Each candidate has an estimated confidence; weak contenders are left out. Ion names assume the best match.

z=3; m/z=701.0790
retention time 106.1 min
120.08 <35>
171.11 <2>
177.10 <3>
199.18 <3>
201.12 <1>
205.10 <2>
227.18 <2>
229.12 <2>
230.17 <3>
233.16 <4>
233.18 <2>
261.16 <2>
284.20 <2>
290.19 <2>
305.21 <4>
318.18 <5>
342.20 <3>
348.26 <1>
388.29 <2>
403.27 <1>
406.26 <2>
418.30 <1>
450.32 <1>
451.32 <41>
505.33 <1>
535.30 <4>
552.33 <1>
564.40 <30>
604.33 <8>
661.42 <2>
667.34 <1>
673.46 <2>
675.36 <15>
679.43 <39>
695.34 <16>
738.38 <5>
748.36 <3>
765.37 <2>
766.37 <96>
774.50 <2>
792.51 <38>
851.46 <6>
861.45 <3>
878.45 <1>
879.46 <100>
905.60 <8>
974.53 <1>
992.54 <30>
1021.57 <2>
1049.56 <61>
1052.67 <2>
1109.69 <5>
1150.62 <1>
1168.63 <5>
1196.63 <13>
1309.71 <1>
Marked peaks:
ion	m/z
y(1) +K[TMTpro]	451.32
y(2) +L	564.40
y(3) +D	679.43
y(4) +L	792.51
y(5) +L	905.60
y(6) +F	1052.67
y(7) +G	1109.69
b(1) +[TMTpro]-T	406.26
b(2) +E	535.30
b(3) +C[Carbamidomethyl]	695.34
b(4) +A	766.37
b(5) +L	879.46
b(6) +L	992.54
b(7) +G	1049.56
b(8) +F	1196.63
b(9) +L	1309.71
y(3)-H2O	661.42
y(4)-H2O	774.50
b(4)-H2O	748.36
b(5)-H2O	861.45
b(6)-H2O	974.53
a(3)	667.34
a(4)	738.38
a(5)	851.46
a(7)	1021.57
a(8)	1168.63
LG internal	171.11
GF-CO internal	177.10
LL-CO internal	199.18
LD-CO internal	201.12
GF internal	205.10
LL internal	227.18
LD internal	229.12
FL-CO internal	233.16
FL internal	261.16
LLG internal	284.20
LGF internal	318.18
LLD internal	342.20
imm. F	120.08
cleaved tag	305.21
Rank 1: [TMTpro]-TEC[Carbamidomethyl]ALLGFLLDLK[TMTpro] (confidence 55%); else [TMTpro]-TEC[Carbamidomethyl]ALLGFILDLK[TMTpro] (confidence 45%)
The sequence fits with Ile and with Leu.

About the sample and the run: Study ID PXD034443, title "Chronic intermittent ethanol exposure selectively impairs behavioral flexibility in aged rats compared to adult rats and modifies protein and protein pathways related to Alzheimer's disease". This one is from Rattus norvegicus. Sample conditions: material: hippocampus; time: young adult (8 weeks old at start); tmt mix: ethanol gavage and water gavage rats; fraction: 15. The digesting enzyme was trypsin. Instrument used: Q Exactive HF.